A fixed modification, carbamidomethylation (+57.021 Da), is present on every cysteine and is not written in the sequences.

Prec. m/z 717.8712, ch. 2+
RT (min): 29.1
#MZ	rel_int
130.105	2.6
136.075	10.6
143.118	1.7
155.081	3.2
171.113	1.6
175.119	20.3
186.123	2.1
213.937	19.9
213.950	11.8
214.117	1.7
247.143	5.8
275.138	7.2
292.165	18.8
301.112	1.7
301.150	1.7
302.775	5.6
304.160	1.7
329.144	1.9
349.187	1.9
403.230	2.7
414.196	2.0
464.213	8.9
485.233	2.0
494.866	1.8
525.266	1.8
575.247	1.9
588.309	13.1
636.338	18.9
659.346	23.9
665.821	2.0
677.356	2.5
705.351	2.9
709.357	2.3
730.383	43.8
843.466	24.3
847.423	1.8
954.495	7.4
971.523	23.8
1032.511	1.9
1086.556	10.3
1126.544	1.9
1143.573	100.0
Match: YKGDQLAAGQVER
Confidence: firm
Formula: C61H99N19O21
Calculated monoisotopic mass: 1433.7263 Da
Error: +1.1 ppm
Matched intensity: 85%
Backbone bonds with an ion: 11 of 12
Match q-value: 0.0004
Interpreted peaks:
Y immonium: 136.075
y1: 175.119
internal-KG: 186.123
b2-NH3: 275.138
b2: 292.165
internal-GDQ: 301.112
internal-KGD: 301.150
y2: 304.160
b3: 349.187
y3: 403.230
internal-GDQL: 414.196
b4: 464.213
b5-NH3: 575.247
y5: 588.309
y12^2: 636.338
y6: 659.346
a6: 677.356
b6: 705.351
parent-NH3^2: 709.357
y7: 730.383
y8: 843.466
b8: 847.423
y9-NH3: 954.495
y9: 971.523
b10: 1032.511
y10: 1086.556
y11-NH3: 1126.544
y11: 1143.573

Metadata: The peptides come from proteins digested with trypsin. These spectra were measured on Q Exactive.